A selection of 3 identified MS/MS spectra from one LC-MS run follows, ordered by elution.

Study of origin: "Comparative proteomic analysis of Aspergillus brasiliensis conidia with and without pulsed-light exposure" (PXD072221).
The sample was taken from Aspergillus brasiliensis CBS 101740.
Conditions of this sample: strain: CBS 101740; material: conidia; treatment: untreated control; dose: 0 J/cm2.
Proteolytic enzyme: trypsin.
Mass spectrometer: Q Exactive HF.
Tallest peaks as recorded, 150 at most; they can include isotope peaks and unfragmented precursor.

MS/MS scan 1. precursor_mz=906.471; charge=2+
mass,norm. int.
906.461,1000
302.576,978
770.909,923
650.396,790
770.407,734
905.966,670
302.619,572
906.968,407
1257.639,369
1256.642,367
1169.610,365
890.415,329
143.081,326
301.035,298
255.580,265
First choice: AAEPSVSFKEDPVGHIK isolated at M+1
How sure: fairly confident
Annotated peaks: b_2 143.08, y_6 650.40, y_14^2+ 770.41, y_14^2+ iso1 770.91, precursor^2+ 905.97, precursor^2+ iso1 906.46, precursor^2+ iso2 906.97, y_10 1169.61, y_11 1256.64, y_11 iso1 1257.64

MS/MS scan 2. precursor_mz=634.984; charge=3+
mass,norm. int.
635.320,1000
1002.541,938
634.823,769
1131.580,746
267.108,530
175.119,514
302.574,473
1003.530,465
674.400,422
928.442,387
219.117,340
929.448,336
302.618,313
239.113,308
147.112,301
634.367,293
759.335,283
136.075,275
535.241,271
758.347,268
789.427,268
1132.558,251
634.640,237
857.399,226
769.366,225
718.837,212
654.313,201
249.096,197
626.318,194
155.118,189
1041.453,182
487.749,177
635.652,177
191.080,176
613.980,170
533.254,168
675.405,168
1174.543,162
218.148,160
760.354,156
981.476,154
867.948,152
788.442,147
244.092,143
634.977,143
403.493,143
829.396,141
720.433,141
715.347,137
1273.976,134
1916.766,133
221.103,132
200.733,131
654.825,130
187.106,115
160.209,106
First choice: TREQQDVAHLEETFAK isolated at M+1
How sure: confident
Annotated peaks: y_1 147.11, y_2 218.15, y_8^2+ 487.75, b_9^2+ 533.25, b_11^2+ 654.31, b_12^2+ 718.84, b_6 758.35, b_13-H2O^2+ 760.35, b_13^2+ 769.37, b_7 857.40, b_8 928.44, b_8 iso1 929.45

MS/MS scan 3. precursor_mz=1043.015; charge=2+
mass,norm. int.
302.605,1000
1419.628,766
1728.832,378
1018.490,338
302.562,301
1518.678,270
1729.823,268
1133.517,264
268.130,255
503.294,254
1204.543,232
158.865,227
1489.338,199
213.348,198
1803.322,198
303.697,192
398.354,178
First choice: PTSAPLVNTAN[Deamidated]GASANDNITR
How sure: fairly confident
Annotated peaks: b_3-H2O 268.13, y_4 503.29, y_10 1018.49, y_11 1133.52, y_12 1204.54, y_14 1419.63, y_15 1518.68, y_17 1728.83, y_17 iso1 1729.82